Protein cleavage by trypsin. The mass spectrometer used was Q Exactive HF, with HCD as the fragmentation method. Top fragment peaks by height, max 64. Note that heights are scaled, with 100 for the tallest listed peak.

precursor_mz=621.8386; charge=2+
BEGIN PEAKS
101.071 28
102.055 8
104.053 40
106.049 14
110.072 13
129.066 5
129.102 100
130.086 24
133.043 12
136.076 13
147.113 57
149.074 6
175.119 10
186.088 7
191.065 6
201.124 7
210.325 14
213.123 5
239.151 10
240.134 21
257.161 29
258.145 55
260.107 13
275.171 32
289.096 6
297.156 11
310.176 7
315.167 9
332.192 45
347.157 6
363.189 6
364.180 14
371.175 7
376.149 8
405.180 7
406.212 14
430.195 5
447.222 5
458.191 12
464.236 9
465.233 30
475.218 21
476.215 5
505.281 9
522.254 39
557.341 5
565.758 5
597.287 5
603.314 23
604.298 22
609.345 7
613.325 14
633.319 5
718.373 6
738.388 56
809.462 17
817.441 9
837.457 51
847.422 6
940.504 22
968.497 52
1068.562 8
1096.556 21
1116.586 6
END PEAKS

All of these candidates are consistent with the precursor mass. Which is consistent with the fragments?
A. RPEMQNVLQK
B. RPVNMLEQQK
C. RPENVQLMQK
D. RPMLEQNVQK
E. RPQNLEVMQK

Choose E, RPQNLEVMQK. Tally of matched b and y ions: 4 for A, 4 for B, 6 for C, 4 for D and 9 for E.

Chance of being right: 99%
Ion assignments: 101.07: imm(Q), 102.06: imm(E), 104.05: imm(M), 129.10: y1-18, 130.09: y1-17, 147.11: y1, 257.16: y2-18, 258.15: y2-17, 275.17: y2, 406.21: y3, 505.28: y4, 609.35: b5, 613.33: precursor-17(2+), 738.39: b6, 809.46: a7, 837.46: b7, 940.50: a8, 968.50: b8, 1068.56: a9, 1096.56: b9